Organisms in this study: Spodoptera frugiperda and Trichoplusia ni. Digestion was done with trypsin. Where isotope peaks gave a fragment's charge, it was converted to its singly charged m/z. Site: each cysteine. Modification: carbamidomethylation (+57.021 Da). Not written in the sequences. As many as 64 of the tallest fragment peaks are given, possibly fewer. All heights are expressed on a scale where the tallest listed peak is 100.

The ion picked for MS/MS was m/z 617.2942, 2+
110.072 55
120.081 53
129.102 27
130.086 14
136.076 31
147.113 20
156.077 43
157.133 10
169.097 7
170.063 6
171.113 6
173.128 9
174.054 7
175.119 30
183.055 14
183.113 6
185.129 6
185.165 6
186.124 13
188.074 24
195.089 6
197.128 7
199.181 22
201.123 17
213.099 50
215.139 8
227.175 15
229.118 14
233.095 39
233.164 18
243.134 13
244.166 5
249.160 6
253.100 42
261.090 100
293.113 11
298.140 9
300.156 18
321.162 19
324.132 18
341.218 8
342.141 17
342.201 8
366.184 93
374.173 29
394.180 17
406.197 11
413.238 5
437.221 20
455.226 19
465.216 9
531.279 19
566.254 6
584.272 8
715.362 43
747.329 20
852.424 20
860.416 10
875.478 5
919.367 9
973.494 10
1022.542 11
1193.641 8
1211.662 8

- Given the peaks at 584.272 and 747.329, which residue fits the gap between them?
  The distance between the peaks is 163.057, which fits the residue mass of tyrosine (Y), 163.063.

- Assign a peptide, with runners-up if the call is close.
  #1 MELLYELEGH (confident, 99%)

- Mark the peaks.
  110.072: immonium H | 136.076: immonium Y | 156.077: y1 | 195.089: y2-H2O | 213.099: y2 | 233.095: a2 | 261.090: b2 | 300.156: int LEG | 324.132: y3-H2O | 342.141: y3 | 374.173: b3 | 406.197: int LYE | 455.226: y4 | 566.254: y5-H2O | 584.272: y5 | 747.329: y6 | 860.416: y7 | 973.494: y8

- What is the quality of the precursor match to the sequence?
  Theoretical m/z 617.2946; mass error -0.7 ppm.

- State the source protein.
  Prolactin regulatory element-binding protein (LOC118273438, A0A2H1VXU2, Spodoptera frugiperda), residues 197 to 206.

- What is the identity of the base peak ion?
  The m/z 261.090 peak is b2, meaning the first 2 residues (ME), charge 1+.